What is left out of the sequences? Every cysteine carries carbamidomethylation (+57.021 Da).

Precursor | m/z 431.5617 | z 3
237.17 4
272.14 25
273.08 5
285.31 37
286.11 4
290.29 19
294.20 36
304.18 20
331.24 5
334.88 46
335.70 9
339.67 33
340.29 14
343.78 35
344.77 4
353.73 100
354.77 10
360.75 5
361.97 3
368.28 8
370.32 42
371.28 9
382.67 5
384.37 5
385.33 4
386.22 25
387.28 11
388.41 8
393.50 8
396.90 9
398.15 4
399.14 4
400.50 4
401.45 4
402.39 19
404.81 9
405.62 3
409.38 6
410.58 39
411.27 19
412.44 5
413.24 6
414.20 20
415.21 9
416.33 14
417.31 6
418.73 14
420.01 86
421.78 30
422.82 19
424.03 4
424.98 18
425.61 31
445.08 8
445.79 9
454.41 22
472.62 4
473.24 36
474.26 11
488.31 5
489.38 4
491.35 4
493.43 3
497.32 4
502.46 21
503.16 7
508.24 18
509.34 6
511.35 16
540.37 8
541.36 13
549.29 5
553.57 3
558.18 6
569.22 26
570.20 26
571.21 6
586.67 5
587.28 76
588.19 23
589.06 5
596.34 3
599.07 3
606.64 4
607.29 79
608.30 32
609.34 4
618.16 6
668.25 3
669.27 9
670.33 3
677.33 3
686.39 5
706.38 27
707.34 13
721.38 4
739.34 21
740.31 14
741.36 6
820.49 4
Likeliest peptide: DGHVVVVNSNPR (99%)
Modified residues: none | Calculated monoisotopic mass: 1291.6633 Da | Bonds covered: 6 of 11 | Measured neutral mass: 1291.663 Da | Residues the ladder does not order: D1-V5, P11-R12
Ion assignments: 272.14: y2; 386.22: y3; 473.24: y4; 587.28: y5; 294.20: y5^2+; 686.39: y6; 343.78: y6^2+; 508.24: b5; 607.29: b6; 304.18: b6^2+; 706.38: b7; 353.73: b7^2+; 820.49: b8; 410.58: b8^2+; 454.41: b9^2+; 511.35: b10^2+; 425.61: prec-H2O^3+; 474.26: y4 13C; 509.34: b5 13C; 588.19: y5 13C; 608.30: b6 13C; 707.34: b7 13C

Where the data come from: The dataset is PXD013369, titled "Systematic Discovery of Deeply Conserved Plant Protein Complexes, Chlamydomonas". The specimen is from Chlamydomonas reinhardtii. The digest was prepared with trypsin. MS2 resolution: low (0.5 m/z tolerance).